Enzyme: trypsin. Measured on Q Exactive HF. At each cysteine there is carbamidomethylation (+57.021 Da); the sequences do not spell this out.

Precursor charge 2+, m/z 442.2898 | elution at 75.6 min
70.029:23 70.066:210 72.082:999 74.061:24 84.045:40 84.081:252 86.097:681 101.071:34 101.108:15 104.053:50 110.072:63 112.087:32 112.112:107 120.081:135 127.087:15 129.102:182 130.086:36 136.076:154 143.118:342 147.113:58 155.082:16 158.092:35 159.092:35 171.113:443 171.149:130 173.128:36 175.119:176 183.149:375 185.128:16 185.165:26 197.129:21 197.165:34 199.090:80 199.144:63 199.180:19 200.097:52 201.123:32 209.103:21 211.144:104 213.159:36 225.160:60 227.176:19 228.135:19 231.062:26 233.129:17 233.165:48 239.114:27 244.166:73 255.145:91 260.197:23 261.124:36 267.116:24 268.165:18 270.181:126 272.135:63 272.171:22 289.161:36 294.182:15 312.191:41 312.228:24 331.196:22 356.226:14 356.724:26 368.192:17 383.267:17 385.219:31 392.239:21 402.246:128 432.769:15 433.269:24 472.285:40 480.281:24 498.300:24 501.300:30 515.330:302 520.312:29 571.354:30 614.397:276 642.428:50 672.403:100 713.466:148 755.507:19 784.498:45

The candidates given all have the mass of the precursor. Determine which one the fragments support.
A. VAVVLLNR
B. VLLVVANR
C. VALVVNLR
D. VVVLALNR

The answer is A, VAVVLLNR. How many b and y ions match? 9 for A, 4 for B, 6 for C and 5 for D.

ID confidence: near certain
Identified fragments:
m/z 72.08: imm V
m/z 86.10: imm L/I
m/z 112.09: imm R-NH3
m/z 143.12: a2
m/z 158.09: y1-NH3
m/z 171.11: b2
m/z 171.15: int(VV-CO)
m/z 175.12: y1
m/z 185.17: int(VL-CO)
m/z 199.14: int(VV)
m/z 199.18: int(LL-CO)
m/z 213.16: int(VL)
m/z 227.18: int(LL)
m/z 228.14: int(LN)
m/z 270.18: b3
m/z 272.14: y2-NH3
m/z 289.16: y2
m/z 312.23: int(VVL)
m/z 383.27: int(AVVL)
m/z 385.22: y3-NH3
m/z 402.25: y3
m/z 498.30: y4-NH3
m/z 515.33: y4
m/z 614.40: y5
m/z 713.47: y6
m/z 784.50: y7